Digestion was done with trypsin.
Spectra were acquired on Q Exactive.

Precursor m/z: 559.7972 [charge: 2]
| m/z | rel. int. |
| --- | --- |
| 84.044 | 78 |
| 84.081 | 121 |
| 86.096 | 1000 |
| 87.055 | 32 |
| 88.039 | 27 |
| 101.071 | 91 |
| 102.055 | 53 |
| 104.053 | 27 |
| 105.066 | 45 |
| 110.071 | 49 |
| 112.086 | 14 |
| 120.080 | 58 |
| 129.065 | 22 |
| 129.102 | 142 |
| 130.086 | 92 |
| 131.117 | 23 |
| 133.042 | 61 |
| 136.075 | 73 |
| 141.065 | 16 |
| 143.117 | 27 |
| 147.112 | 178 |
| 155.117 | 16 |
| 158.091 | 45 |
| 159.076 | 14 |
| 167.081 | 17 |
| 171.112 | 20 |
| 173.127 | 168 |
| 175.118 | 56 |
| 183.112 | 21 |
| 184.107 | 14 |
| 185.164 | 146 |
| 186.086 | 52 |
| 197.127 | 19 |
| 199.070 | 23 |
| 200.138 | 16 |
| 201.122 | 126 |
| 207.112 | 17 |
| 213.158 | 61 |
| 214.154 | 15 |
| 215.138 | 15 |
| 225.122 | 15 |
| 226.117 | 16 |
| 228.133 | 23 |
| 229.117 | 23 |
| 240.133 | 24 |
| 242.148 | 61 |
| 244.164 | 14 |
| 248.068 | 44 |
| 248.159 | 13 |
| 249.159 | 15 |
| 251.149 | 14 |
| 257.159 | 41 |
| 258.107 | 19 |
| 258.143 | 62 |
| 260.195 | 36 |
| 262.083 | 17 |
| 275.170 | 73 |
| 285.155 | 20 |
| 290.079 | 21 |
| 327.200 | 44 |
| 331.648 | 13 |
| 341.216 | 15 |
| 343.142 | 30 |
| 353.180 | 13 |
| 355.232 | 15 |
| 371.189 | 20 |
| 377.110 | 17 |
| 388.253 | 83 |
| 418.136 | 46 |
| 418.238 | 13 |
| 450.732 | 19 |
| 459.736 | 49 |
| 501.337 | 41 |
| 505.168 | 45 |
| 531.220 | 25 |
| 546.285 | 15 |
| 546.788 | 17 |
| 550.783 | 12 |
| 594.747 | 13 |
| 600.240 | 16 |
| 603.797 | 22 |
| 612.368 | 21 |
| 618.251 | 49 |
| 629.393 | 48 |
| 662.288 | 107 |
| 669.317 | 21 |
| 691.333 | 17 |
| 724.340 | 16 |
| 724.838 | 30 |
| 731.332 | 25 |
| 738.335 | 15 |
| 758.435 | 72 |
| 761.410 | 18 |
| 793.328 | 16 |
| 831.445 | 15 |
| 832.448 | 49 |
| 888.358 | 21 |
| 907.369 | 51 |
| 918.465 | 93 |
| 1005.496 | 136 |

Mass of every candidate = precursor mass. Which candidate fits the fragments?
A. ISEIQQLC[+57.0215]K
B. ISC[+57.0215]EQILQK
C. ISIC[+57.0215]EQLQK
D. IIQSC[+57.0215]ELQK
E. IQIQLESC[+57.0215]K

It's B: ISC[+57.0215]EQILQK.

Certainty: almost certain, 99%
Marked peaks: 147.112 = y1; 275.170 = y2; 388.253 = y3; 501.337 = y4; 629.393 = y5; 758.435 = y6; 918.465 = y7; 459.736 = y7^2; 1005.496 = y8; 201.122 = b2; 618.251 = b5; 731.332 = b6; 129.102 = y1-H2O; 130.086 = y1-NH3; 257.159 = y2-H2O; 258.143 = y2-NH3; 612.368 = y5-NH3; 450.732 = y7-H2O^2; 183.112 = b2-H2O; 343.142 = b3-H2O; 600.240 = b5-H2O; 173.127 = a2; 550.783 = prec-H2O^2; 214.154 = internal QI-CO; 242.148 = internal QI; 248.068 = internal SC[+57.0215]; 258.107 = internal EQ; 262.083 = internal C[+57.0215]E-CO; 290.079 = internal C[+57.0215]E; 353.180 = internal EQI-H2O; 355.232 = internal QIL; 371.189 = internal EQI; 377.110 = internal SC[+57.0215]E; 418.136 = internal C[+57.0215]EQ; 505.168 = internal SC[+57.0215]EQ; 531.220 = internal C[+57.0215]EQI; 84.044 = immonium E-H2O; 84.081 = immonium K-NH3; 86.096 = immonium L/I; 101.071 = immonium Q; 102.055 = immonium E; 133.042 = immonium C(cam)